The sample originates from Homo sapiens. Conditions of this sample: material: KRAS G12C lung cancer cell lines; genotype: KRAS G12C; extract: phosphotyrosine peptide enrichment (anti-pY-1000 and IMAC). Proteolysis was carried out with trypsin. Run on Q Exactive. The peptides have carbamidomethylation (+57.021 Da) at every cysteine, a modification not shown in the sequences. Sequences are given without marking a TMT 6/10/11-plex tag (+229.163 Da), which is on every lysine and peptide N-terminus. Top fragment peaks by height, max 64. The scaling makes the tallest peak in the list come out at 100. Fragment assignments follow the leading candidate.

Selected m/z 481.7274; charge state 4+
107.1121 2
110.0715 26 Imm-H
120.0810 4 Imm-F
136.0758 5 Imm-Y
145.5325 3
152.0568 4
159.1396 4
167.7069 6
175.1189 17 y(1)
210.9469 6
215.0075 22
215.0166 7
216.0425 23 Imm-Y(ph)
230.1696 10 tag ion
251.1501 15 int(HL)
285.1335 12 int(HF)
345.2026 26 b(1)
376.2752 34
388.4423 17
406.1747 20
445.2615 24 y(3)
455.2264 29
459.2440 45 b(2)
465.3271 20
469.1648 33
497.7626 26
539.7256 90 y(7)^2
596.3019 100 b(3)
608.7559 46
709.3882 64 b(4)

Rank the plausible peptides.
1. DNHLHFY(ph)QDRNR (confidence 99%)

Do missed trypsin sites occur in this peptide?
Total missed: 1 (after R10).